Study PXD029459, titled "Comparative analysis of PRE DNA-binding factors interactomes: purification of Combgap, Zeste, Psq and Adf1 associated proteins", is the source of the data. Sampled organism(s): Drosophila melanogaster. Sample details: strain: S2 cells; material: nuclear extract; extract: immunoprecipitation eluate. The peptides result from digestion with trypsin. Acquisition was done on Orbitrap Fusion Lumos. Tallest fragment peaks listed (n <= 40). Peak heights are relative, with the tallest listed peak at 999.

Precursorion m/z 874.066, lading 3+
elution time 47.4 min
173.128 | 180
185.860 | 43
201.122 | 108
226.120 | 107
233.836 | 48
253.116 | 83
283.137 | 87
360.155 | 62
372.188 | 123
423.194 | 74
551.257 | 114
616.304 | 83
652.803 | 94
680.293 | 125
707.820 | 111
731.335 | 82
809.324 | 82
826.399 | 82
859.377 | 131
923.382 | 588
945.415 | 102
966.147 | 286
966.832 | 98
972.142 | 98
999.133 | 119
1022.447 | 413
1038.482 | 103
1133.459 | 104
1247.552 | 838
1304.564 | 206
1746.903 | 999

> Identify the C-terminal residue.
Lysine [K].

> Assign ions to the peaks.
{"y3": 423.194, "y4": 551.257, "y5": 680.293, "y6": 809.324, "y7": 923.382, "y8": 1022.447, "y10": 1247.552, "y11": 1304.564, "y11^2+": 652.803, "y16^2+": 945.415, "b2": 201.122, "b4": 372.188, "b6": 616.304, "b7": 731.335, "y7-CH4SO": 859.377, "y9-NH3": 1133.459, "y12-H2O^2+": 707.820, "b8-H2O": 826.399, "a2": 173.128, "PQ internal": 226.120, "PFD internal": 360.155}

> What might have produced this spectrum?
{"TVGNPFDLNTEQGPQVNEEQM[Oxidation]EK": "very strong"}

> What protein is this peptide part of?
aldehyde dehydrogenase (NAD(+)) (Q4QPQ0), residues 392 to 414 (shared; other genes: 1).